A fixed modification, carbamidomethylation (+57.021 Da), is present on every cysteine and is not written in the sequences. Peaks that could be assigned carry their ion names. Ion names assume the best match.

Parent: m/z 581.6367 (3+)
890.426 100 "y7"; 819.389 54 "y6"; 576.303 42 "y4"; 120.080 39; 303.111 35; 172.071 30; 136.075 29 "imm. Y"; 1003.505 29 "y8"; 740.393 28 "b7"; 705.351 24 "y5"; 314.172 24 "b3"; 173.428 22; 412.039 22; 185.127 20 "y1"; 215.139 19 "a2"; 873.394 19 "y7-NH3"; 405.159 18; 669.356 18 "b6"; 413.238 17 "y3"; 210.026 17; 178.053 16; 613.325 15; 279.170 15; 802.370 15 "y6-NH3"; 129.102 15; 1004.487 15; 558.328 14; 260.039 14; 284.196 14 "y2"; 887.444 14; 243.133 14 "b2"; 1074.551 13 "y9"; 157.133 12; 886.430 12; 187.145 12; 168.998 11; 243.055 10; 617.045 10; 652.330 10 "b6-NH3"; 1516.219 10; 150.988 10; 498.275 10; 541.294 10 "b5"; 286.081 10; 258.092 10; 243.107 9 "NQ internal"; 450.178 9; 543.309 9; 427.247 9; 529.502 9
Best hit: IEAINQAIANEYEVR(+10), probability 99%
PTMs: a heavy SILAC label on R15
Formula: C69[13C]6H121N17[15N]4O26
Theoretical neutral mass: 1741.8874 Da
Precursor mass error: +0.5 ppm
Intensity explained: 53%
Cleavages seen: 12 of 14
Taxon: Homo sapiens
Observed mass: 1741.888 Da

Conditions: Sample: Homo sapiens. Recorded for this sample: strain: HEK293T; material: cells; extract: FLAG pull-down of PP7-tagged RNA. Proteolysis: trypsin. The mass spectrometer used was Orbitrap Fusion, with HCD as the fragmentation method.